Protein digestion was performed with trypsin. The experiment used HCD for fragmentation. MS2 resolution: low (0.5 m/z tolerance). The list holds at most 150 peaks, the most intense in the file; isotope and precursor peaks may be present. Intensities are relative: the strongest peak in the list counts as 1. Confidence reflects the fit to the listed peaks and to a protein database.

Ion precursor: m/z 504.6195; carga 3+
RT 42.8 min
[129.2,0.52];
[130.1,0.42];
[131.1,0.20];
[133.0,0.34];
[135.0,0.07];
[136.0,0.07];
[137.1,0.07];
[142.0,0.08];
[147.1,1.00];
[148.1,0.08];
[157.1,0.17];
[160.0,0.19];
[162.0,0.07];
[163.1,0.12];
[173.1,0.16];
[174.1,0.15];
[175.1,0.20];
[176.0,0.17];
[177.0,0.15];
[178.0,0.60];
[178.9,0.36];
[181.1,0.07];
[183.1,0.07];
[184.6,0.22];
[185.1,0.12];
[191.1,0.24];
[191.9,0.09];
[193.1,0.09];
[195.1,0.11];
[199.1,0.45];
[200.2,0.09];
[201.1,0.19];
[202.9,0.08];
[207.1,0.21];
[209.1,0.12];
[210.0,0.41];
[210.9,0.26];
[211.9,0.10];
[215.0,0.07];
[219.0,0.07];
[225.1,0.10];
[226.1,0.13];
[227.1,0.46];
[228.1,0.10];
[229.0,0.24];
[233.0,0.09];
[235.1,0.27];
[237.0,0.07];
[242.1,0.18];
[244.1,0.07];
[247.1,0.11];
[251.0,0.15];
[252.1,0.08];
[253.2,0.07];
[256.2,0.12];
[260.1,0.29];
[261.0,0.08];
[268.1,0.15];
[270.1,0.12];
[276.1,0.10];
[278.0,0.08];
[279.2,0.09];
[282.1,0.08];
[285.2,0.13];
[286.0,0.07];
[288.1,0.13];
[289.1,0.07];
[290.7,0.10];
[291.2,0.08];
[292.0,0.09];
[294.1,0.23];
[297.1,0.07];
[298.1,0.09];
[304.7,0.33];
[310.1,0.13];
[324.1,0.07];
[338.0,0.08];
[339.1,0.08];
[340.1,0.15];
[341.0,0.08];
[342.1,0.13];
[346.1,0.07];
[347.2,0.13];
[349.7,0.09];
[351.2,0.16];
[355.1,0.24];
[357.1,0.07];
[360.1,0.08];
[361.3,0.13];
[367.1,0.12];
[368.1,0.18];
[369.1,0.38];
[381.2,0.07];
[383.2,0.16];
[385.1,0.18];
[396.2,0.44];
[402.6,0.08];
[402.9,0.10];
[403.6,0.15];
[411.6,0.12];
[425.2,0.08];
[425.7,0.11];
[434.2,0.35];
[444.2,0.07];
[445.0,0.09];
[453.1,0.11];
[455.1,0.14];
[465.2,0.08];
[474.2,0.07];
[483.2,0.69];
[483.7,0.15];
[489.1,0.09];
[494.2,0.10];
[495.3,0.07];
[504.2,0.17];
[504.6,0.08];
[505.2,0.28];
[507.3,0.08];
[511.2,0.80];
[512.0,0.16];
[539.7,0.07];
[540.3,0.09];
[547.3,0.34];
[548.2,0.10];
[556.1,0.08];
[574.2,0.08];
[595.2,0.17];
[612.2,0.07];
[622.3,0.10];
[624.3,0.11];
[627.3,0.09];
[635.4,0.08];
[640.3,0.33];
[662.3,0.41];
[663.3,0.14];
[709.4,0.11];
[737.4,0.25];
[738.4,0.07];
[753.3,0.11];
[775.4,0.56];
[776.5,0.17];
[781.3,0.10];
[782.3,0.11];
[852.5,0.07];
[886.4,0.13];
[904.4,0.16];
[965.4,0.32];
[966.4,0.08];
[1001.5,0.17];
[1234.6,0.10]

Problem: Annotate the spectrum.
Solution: y1 +K 147.1; y2 +I 260.1; y3 +S 347.2; y4 +S 434.2; y5 +L 547.3; y6 +D 662.3; y7 +L 775.4; y8 +E 904.4; y9 +P 1001.5; b2 +RK 285.2; b4 +PE 511.2; b4++ 256.2; b5++ +P 304.7; b6 +E 737.4; b6++ 369.1; b7++ +L 425.7; b8 +D 965.4; b8++ 483.2; b9++ +L 539.7; y2-H2O 242.1; b4-NH3 494.2; b8-H2O++ 474.2; b11-H2O 1234.6; a1 129.2; y5 M+1 548.2; y6 M+1 663.3; b6 M+1 738.4; y7 M+1 776.5; b8 M+1 966.4

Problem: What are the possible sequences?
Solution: RKPEPELDLSSIK (99%)